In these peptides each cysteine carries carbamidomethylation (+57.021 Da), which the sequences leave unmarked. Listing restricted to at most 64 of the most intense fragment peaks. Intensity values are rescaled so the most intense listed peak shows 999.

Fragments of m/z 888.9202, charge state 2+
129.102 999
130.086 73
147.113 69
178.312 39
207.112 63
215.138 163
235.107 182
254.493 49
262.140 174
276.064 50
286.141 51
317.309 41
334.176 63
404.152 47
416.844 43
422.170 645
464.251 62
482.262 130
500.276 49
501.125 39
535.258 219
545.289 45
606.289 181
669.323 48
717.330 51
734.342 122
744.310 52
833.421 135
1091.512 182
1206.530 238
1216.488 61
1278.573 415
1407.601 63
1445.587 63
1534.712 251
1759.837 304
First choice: ELKEADEEVQAICDK
Probability correct: 99%
Modified residues: only the fixed ones; Monoisotopic mass: 1775.8247 Da; Matched intensity: 70%; Bond coverage: 11 of 14; Protein's organism: Nematostella vectensis
Peak identities:
129.102 999 y1-H2O
130.086 73 y1-NH3
147.113 69 y1
178.312 39 ?
207.112 63 ?
215.138 163 a2
235.107 182 ?
254.493 49 ?
262.140 174 y2
276.064 50 int. CD
286.141 51 ?
317.309 41 ?
334.176 63 ?
404.152 47 y3-H2O
416.844 43 ?
422.170 645 y3
464.251 62 ?
482.262 130 b4-H2O
500.276 49 b4
501.125 39 ?
535.258 219 y4
545.289 45 ?
606.289 181 y5
669.323 48 b12-H2O 2+
717.330 51 y6-NH3
734.342 122 y6
744.310 52 ?
833.421 135 y7
1091.512 182 y9
1206.530 238 y10
1216.488 61 ?
1278.573 415 ?
1407.601 63 ?
1445.587 63 ?
1534.712 251 y13
1759.837 304 ?

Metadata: The sample derives from Nematostella vectensis. Proteins were subjected to digestion with trypsin. Spectra from Q Exactive. Note that fragments of known charge are reported as if singly charged.